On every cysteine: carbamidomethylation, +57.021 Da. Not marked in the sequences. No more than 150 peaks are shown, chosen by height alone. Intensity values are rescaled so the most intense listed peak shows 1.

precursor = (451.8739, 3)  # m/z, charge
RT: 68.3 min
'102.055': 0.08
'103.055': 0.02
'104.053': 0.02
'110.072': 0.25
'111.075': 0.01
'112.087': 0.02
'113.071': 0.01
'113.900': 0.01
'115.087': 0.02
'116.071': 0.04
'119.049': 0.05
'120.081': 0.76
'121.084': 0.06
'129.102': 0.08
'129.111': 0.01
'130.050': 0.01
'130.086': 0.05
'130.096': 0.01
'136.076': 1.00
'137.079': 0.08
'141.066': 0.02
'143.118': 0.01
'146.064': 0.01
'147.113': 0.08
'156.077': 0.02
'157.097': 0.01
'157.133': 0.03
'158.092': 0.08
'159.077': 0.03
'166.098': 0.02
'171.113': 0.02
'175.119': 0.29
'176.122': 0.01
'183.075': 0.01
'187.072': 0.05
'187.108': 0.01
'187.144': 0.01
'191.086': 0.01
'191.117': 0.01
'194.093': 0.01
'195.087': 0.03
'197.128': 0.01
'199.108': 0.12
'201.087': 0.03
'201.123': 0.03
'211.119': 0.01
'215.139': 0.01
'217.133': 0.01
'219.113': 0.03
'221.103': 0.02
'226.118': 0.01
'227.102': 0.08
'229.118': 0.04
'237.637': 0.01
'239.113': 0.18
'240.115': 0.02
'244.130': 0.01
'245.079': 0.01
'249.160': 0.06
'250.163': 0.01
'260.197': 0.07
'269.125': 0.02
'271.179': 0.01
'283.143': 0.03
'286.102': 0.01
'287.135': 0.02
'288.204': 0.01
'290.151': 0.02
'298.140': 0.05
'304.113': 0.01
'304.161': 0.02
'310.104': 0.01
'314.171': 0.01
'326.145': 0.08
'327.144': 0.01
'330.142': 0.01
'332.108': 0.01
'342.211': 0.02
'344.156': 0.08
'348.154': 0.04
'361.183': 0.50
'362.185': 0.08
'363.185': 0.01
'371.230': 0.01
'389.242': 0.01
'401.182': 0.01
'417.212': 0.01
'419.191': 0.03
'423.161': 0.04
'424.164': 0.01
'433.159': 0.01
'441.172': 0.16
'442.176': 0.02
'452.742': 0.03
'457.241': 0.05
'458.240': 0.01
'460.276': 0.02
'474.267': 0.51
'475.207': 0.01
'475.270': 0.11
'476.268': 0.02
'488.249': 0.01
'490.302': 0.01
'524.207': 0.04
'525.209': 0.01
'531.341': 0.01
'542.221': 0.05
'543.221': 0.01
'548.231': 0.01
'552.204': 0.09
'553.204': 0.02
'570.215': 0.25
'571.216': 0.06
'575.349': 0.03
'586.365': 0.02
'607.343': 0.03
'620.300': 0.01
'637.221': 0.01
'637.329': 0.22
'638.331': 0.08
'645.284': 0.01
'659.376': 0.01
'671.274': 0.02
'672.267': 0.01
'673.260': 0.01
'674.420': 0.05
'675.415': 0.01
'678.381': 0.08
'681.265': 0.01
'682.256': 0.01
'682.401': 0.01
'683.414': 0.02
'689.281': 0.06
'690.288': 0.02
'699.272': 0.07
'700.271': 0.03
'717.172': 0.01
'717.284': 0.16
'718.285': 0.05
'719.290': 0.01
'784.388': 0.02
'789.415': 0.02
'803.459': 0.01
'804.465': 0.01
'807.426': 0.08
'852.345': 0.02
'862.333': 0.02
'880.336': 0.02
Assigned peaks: y_1 +R (175.119); y_2 +E (304.161); y_3 +G (361.183); y_4 +L (474.267); y_4^2 (237.637); y_5 +Y (637.329); b_2 +HT (239.113); b_3 +S (326.145); b_4 +D (441.172); b_5 +E (570.215); b_6 +F (717.284); y_1-NH3 (158.092); y_2-NH3 (287.135); y_3-NH3 (344.156); y_4-NH3 (457.241); y_5-NH3 (620.300); b_2-H2O (221.103); b_4-H2O (423.161); b_5-H2O (552.204); b_6-H2O (699.272); b_7-H2O (862.333); a_2 (211.119); a_5 (542.221); LG-CO internal (143.118); GE-CO internal (159.077); LG internal (171.113); GE internal (187.072); DE internal (245.079); TSD-H2O internal (286.102); TSD internal (304.113); SDE internal (332.108); TSDE internal (433.159); E immonium (102.055); H immonium (110.072); R-NH3 immonium (112.087); F immonium (120.081); Y immonium (136.076); H immonium+i (111.075); F immonium+i (121.084); Y immonium+i (137.079); y_1+i (176.122); b_2+i (240.115); y_3+i (362.185); y_3+2i (363.185); b_4-H2O+i (424.164); b_4+i (442.176); y_4-NH3+i (458.240); y_4+i (475.270); a_5+i (543.221); b_5-H2O+i (553.204); b_5+i (571.216); y_5+i (638.331); b_6-H2O+i (700.271); b_6+i (718.285); b_6+2i (719.290)
Assignment: HTSDEFYLGER (high)
Mods: none; Elemental formula: C59H84N16O21; Calculated monoisotopic mass: 1352.5997 Da; Precursor error: +0.1 ppm; Cleavages seen: 9 of 10; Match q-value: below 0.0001; Protein match: Lipoxygenase (LOC100803358, B3TDK9); Position in protein: 774-784; Taxon: Glycine max; Neutral mass: 1352.600 Da

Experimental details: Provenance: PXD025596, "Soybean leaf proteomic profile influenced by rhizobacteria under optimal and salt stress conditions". organism=Glycine max. Leaf protein extracted with a plant total protein kit after methanol/acetone washes, tryptic digestion, shotgun LC-MS/MS on Orbitrap, Mascot search against soybean RefSeq. Sample conditions: material: leaf; setting: growth chamber, vermiculite; time: 28 days after planting. Digestion: trypsin. The mass spectrometer used for acquisition was Q Exactive HF.